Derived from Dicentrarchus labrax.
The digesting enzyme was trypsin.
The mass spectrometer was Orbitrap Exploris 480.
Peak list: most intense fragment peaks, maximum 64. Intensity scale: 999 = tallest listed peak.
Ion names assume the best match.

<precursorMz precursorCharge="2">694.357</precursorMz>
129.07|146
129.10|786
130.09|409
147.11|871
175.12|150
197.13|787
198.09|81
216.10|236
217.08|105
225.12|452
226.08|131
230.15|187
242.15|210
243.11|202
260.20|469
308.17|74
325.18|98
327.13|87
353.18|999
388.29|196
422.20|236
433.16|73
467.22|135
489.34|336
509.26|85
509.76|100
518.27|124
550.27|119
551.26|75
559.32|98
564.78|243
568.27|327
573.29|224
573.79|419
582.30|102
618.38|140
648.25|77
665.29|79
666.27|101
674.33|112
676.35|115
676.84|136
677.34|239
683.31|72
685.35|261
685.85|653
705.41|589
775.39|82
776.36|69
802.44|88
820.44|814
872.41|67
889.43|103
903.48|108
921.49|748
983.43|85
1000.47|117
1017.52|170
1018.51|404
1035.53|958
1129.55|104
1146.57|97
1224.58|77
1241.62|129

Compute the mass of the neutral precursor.
With 1.00728 as the proton mass, (m/z − 1.00728) × 2 = 1386.699 Da.

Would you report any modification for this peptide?
Yes, it has cyclisation to pyroglutamate on the N-terminus.

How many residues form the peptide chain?
A total of 12 residues.

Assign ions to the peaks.
y1 +K = 147.11, y2 +I = 260.20, y3 +K = 388.29, y4 +T = 489.34, y5 +E = 618.38, y6 +S = 705.41, y7 +D = 820.44, y8 +T = 921.49, y9 +N = 1035.53, y9++ = 518.27, y10++ +Q = 582.30, b2 +[Gln->pyro-Glu]-QL = 225.12, b3 +Q = 353.18, b4 +N = 467.22, b5 +T = 568.27, y1-H2O = 129.10, y1-NH3 = 130.09, y8-H2O = 903.48, y9-H2O = 1017.52, y9-NH3 = 1018.51, y9-H2O++ = 509.26, y9-NH3++ = 509.76, y10-NH3 = 1146.57, y10-H2O++ = 573.29, y10-NH3++ = 573.79, b5-H2O = 550.27, b6-H2O = 665.29, b6-NH3 = 666.27, b11-NH3 = 1224.58, a2 = 197.13, a3 = 325.18, p-H2O++ = 685.35, p-NH3++ = 685.85, int NT-H2O = 198.09, int NT = 216.10, int TD = 217.08, int TK = 230.15, int LQ = 242.15, int QN = 243.11, int TDSE = 433.16

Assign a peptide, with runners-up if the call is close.
[Gln->pyro-Glu]-QLQNTDSETKIK
Conf.: 0.99

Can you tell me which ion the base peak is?
m/z 353.18 represents b3, namely the first 3 residues (QLQ), charge 1+.

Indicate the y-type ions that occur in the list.
y1, y2, y3, y4, y5, y6, y7, y8, y9 and y10.

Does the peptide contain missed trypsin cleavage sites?
The missed-cleavage count is 1, with no cut after K10.